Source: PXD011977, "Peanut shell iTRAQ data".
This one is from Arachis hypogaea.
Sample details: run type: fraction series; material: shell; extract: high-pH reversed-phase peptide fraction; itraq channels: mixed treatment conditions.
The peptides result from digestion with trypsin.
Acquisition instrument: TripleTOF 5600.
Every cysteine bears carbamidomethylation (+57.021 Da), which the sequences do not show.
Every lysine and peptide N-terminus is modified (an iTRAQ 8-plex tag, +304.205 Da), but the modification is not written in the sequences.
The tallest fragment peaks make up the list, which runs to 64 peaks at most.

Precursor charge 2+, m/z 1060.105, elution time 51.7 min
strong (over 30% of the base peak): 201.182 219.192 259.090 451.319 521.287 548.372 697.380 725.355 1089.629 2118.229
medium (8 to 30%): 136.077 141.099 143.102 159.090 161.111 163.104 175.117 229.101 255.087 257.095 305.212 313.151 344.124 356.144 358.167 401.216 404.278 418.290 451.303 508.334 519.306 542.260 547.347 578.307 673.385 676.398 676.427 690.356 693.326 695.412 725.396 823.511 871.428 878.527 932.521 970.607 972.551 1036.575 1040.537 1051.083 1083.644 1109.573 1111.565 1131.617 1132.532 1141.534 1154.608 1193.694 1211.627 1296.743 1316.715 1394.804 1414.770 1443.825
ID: TDGFPTILFFPAGK
Est. probability: 90%
PTMs: only the fixed ones
Intensity explained: 17%
Measured neutral mass: 2118.195 Da
Residues whose order the peaks leave open: T1-D2, F4-I7, L8-F9, P11-A12
Labelled peaks: 305.21 whole tag, 451.32 y1, 508.33 y2, 521.29 b2, 578.31 b3, 676.43 y4, 823.51 y5, 1036.58 b7, 1051.08 parent-H2O++, 1083.64 y7, 1131.62 b8-H2O